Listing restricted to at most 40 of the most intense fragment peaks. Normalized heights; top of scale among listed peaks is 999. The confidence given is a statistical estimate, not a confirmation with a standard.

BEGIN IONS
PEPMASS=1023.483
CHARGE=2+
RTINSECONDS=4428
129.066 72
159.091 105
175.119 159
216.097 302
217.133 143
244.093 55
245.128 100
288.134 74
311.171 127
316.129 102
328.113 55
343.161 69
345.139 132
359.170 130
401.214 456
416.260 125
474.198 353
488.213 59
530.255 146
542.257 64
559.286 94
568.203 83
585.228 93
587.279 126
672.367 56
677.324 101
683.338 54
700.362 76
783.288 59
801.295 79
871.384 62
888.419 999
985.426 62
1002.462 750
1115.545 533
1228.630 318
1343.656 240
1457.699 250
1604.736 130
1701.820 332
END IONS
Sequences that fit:
1. TNEPFNDLINPNFEPER (confidence 0.99)
Explained intensity: 80%; Source protein: Centrosomal protein of 120 kDa (CEP120, Q8N960); Location: 231-247; Protein's organism: Homo sapiens; Stretches of unproven order: T1-N2, P4-F5, P11-N12, P15-E16
Matched peaks: 175.119: y1 | 216.097: b2 | 217.133: internal PF-CO | 244.093: internal NE | 245.128: internal PF | 328.113: b3-NH3 | 343.161: internal NDL | 345.139: b3 | 359.170: internal PFN | 401.214: y3 | 474.198: internal PFND | 488.213: internal NEPF | 530.255: y4 | 587.279: internal PFNDL | 677.324: y5 | 700.362: internal PFNDLI | 888.419: y7 | 1002.462: y8 | 1115.545: y9 | 1228.630: y10 | 1343.656: y11 | 1457.699: y12 | 1701.820: y14

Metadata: The sample under study is from Homo sapiens. Sample details: clinical group: histologically normal; time: adult; material: B cells; extract: basic reversed-phase peptide fractionation; method: basic reversed-phase fractionation, LTQ Orbitrap Elite; fraction: 09. Spectra were acquired by HCD fragmentation.